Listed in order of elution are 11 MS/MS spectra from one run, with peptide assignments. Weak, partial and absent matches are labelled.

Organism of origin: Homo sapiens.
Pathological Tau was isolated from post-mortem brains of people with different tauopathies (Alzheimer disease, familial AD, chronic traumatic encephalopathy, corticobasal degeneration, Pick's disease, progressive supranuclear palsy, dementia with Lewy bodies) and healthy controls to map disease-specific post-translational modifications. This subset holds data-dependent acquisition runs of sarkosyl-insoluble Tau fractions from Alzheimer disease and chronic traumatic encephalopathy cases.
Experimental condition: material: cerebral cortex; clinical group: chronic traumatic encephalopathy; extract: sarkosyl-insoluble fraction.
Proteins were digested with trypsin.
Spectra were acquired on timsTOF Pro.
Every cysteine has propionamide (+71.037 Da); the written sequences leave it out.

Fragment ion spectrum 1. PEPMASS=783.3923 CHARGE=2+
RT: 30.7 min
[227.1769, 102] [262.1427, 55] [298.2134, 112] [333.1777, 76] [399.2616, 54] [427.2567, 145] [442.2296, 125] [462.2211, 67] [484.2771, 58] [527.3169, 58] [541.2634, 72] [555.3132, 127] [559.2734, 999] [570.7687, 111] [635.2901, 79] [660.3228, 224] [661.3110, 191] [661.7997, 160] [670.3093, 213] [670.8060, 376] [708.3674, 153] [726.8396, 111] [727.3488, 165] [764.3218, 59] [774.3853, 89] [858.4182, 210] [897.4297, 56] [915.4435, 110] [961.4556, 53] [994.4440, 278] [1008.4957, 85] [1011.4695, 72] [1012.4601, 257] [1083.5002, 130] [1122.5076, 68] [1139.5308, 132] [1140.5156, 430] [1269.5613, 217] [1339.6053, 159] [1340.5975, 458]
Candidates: not identified

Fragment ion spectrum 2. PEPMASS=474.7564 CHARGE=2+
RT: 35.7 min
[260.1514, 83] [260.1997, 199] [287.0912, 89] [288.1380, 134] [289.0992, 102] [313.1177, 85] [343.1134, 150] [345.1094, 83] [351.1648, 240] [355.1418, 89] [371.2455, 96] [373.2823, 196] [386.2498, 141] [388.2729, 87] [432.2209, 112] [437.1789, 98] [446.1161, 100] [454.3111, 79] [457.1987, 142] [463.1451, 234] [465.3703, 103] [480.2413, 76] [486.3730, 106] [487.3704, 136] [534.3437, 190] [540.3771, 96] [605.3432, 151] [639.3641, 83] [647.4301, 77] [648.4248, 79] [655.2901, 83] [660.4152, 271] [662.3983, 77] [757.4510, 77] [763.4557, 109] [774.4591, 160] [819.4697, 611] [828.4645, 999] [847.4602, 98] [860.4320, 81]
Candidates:
* CNCLLLK: 99%
Modified residues: only the fixed ones | Formula: C40H73N11O11S2 | Precursor error: +5.3 ppm | Residues the ladder does not order: L6-K7
Annotation: [(260.20, "y2"), (289.10, "b2"), (373.28, "y3"), (446.12, "b3-17"), (463.15, "b3"), (486.37, "y4"), (660.42, "y5"), (774.46, "y6")]

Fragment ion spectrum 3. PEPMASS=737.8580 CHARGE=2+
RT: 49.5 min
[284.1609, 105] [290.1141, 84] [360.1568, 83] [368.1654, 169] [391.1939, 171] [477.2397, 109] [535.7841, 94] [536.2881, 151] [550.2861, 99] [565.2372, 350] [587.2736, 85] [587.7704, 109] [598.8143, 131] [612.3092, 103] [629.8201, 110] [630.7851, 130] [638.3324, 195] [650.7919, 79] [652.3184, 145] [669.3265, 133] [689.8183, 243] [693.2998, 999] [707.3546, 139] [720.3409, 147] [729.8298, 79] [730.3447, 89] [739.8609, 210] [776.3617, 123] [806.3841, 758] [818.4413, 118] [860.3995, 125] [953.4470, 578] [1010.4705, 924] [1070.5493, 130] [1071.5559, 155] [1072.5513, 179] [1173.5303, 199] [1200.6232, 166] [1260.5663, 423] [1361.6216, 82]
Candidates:
* LTSYGFIQCSER: 99%
Modified residues: only the fixed ones | Formula: C64H99N17O21S | Precursor error: +6.3 ppm | Protein: Cold shock domain-containing protein E1 (CSDE1, O75534) | Residues the ladder does not order: S10-R12
Annotation: [(284.16, "b3-18"), (391.19, "y3"), (565.24, "y4"), (587.27, "y9^2+"), (587.77, "y9^2+ isotope"), (630.79, "y10^2+"), (669.33, "b6"), (693.30, "y5"), (806.38, "y6"), (953.45, "y7"), (1010.47, "y8"), (1173.53, "y9"), (1260.57, "y10"), (1361.62, "y11")]

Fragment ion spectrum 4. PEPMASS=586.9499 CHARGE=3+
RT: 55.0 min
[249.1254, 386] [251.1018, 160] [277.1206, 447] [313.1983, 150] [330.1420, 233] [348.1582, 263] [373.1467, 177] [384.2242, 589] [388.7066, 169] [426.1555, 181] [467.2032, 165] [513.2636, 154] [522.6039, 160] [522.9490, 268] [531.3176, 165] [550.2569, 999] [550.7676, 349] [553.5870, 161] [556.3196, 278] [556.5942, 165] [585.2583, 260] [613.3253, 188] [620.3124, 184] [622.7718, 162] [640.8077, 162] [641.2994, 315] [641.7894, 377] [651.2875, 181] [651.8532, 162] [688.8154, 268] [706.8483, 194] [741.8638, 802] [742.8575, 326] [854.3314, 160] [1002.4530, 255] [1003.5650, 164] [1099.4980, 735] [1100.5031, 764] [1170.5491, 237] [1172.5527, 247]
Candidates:
* FEALQAPACHENMVK: 90%
Modified residues: only the fixed ones | Formula: C76H119N21O23S2 | Precursor error: +2.8 ppm | Protein: AP-2 complex subunit alpha-1 (AP2A1, O95782) | Residues the ladder does not order: F1-E2, L4-Q5, A8-H10, E11-K15
Annotation: [(249.13, "a2"), (277.12, "b2"), (330.14, "b3-18"), (348.16, "b3"), (384.22, "internal ALQA"), (550.26, "y9^2+"), (620.31, "y5"), (640.81, "y11-18^2+"), (641.30, "y11-17^2+"), (741.86, "y13^2+"), (1002.45, "y8"), (1099.50, "y9"), (1100.50, "y9 isotope"), (1170.55, "y10")]

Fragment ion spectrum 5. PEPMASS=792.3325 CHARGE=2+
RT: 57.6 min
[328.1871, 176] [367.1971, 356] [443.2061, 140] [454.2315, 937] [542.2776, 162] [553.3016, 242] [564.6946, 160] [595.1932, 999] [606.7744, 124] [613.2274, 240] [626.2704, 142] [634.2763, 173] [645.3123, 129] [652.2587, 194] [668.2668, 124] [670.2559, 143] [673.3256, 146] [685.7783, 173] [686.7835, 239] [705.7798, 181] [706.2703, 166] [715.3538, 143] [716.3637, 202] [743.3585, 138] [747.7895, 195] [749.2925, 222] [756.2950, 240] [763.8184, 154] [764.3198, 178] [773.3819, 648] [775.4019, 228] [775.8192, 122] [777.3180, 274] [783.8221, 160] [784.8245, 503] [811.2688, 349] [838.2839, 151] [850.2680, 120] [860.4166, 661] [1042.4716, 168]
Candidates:
* VDLVDESGYVSGYK, carrying an iron(III) ion in place of three protons (+52.911 Da) at an undetermined site: 90%
Protein: Tubulin polymerization-promoting protein (TPPP, O94811)
Annotation: [(328.19, "b3"), (367.20, "y3"), (454.23, "y4"), (553.30, "y5"), (595.19, "b5"), (716.36, "y6"), (773.38, "y7"), (783.82, "p-17^2+"), (811.27, "b7"), (850.27, "b8-18"), (860.42, "y8")]

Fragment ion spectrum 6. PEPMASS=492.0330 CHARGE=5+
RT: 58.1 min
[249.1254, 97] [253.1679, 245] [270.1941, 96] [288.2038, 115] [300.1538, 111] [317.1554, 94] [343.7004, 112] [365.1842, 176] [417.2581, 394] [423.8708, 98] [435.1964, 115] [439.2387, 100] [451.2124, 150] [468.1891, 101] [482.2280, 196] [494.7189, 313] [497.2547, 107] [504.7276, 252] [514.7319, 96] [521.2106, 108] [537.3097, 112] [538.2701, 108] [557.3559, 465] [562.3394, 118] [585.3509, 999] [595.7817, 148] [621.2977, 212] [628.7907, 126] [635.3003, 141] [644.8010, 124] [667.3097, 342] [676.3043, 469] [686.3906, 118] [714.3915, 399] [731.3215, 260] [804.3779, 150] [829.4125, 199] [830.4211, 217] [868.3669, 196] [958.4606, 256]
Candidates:
* LRFPAEDEFPDLSAHN[+0.9840]NHM[+15.9949]AK: 50%
* LRFPAEDEFPDLSAHNN[+0.9840]HM[+15.9949]AK: 45%
Protein: Creatine kinase B-type (CKB, P12277)
Annotation for the first candidate: [(253.17, "b2-17"), (270.19, "b2"), (365.18, "y3"), (417.26, "b3"), (451.21, "y12^3+"), (504.73, "y9-18^2+"), (557.36, "a5"), (585.35, "b5"), (621.30, "internal PDLSAH"), (667.31, "y12-18^2+"), (676.30, "y12^2+"), (714.39, "b6"), (731.32, "y6"), (804.38, "y7-64"), (829.41, "b7"), (868.37, "y7"), (958.46, "b8")]

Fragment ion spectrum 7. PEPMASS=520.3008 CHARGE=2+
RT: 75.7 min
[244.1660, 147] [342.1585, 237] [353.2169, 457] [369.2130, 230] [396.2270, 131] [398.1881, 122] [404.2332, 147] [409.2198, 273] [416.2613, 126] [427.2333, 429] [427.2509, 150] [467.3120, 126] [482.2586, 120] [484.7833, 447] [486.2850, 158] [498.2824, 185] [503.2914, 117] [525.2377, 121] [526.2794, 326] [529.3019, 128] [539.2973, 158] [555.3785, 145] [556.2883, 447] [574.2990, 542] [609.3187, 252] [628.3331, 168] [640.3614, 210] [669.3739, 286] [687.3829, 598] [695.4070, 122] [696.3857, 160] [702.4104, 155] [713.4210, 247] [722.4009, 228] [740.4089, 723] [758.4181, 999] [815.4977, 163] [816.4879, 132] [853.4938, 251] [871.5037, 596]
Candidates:
* APLALFGHTL: 99%
Modified residues: none | Formula: C50H78N12O12 | Precursor error: +0.8 ppm | Protein: Microtubule-associated protein 2 (MAP2, P11137) | Residues the ladder does not order: G7-H8, T9-L10
Annotation: [(342.16, "internal FGH"), (353.22, "b4"), (404.23, "b8^2+"), (409.22, "y4-18"), (427.23, "y4"), (427.25, "y8-18^2+"), (484.78, "y9^2+"), (556.29, "y5-18"), (574.30, "y5"), (669.37, "y6-18"), (687.38, "y6"), (740.41, "y7-18"), (758.42, "y7"), (853.49, "y8-18"), (871.50, "y8")]

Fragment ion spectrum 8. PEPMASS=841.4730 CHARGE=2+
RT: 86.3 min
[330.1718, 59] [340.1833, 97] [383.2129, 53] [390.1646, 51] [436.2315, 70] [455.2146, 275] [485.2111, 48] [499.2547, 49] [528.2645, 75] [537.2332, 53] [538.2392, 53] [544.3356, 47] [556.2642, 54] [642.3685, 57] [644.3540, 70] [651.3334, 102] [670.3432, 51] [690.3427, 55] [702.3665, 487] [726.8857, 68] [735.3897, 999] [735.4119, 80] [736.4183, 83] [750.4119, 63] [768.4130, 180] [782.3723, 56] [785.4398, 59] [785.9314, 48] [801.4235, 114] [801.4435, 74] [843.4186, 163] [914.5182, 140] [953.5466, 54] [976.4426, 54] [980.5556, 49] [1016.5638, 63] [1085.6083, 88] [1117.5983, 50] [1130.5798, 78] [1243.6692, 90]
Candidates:
* LVPELDTIVPLES[+27.9949]TK: 25%
* LVPELDTIVPLEST[+27.9949]K: 10%
* something unlisted: 65%
Annotation for the first candidate: [(340.18, "internal PEL"), (455.21, "internal PELD"), (556.26, "internal PELDT"), (702.37, "y6"), (726.89, "y13-17^2+"), (735.39, "y13^2+"), (750.41, "b7-18"), (768.41, "b7"), (801.44, "y7"), (914.52, "y8"), (980.56, "b9"), (1130.58, "y10"), (1243.67, "y11")]

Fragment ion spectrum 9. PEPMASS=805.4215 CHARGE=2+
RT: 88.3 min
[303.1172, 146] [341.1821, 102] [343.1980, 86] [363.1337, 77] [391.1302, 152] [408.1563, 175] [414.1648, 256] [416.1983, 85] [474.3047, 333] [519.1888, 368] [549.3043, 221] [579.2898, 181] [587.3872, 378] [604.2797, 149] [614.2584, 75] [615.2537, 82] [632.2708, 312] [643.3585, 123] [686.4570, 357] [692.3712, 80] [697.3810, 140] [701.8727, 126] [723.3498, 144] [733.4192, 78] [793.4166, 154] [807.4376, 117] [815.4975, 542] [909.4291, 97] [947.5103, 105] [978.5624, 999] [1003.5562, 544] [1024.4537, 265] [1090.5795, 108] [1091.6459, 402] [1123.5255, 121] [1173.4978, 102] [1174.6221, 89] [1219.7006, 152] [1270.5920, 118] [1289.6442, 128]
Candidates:
* TDCQIYEVLSVIR: 99%
Modified residues: only the fixed ones | Formula: C70H116N18O23S | Precursor error: +6.4 ppm | Protein: Dihydropyrimidinase-related protein 2 (DPYSL2, Q16555) | Residues the ladder does not order: T1-D2, S10-R13
Annotation: [(363.13, "a3"), (391.13, "b3"), (416.20, "internal CQI"), (474.30, "y4"), (519.19, "b4"), (587.39, "y5"), (604.28, "a5"), (614.26, "b5-18"), (632.27, "b5"), (686.46, "y6"), (697.38, "y11^2+"), (815.50, "y7"), (978.56, "y8"), (1091.65, "y9"), (1219.70, "y10")]

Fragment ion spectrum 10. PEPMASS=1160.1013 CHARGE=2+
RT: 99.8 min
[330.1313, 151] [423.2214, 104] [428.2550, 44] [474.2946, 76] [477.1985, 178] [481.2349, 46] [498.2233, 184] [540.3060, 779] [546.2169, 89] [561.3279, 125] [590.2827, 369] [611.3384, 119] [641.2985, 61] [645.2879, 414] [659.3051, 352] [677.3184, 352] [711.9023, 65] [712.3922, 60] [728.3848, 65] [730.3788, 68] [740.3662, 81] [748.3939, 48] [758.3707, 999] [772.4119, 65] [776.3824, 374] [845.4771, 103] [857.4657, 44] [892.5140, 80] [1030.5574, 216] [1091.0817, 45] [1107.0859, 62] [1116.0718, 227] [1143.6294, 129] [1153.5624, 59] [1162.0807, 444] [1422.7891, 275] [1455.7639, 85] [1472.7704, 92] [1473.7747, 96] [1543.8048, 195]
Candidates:
* DDVFLSVP[+15.9949]CILGQNGISDLVK: 75%
* something unlisted: 25%
Annotation: [(330.13, "b3"), (474.29, "y4"), (477.20, "b4"), (561.33, "y5"), (590.28, "b5"), (659.31, "b6-18"), (677.32, "b6"), (748.39, "a7"), (758.37, "b7-18"), (772.41, "y14^2+"), (776.38, "b7"), (845.48, "y8"), (1030.56, "y10"), (1143.63, "y11"), (1543.80, "y14")]

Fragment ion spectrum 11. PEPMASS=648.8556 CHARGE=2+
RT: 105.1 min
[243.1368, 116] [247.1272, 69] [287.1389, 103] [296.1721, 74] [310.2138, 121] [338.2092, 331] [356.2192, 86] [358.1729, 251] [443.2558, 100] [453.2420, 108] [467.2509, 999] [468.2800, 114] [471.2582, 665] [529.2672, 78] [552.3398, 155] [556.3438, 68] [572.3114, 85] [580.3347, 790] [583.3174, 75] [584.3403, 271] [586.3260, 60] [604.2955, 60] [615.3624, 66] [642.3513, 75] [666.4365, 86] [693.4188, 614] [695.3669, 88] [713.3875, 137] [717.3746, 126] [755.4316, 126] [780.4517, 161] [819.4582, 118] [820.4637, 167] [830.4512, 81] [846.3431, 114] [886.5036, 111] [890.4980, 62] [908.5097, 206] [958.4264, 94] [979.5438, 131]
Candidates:
* ELIE[-18.0106]IISGAAALD: 85%
* something unlisted: 15%
Modified residues: dehydration on E4 | Formula: C58H97N13O20 | Precursor error: -0.5 ppm | Protein: ATP synthase F(1) complex subunit gamma, mitochondrial (ATP5F1C, P36542) | Residues the ladder does not order: E1-L2, G8-A9, L12-D13
Annotation: [(243.14, "b2"), (247.13, "y2"), (338.21, "b3-18"), (356.22, "b3"), (467.25, "b4"), (552.34, "a5"), (580.33, "b5"), (604.30, "y7"), (693.42, "b6"), (717.37, "y8"), (780.45, "b7"), (819.46, "b8-18"), (830.45, "y9"), (890.50, "b9-18"), (908.51, "b9"), (979.54, "b10")]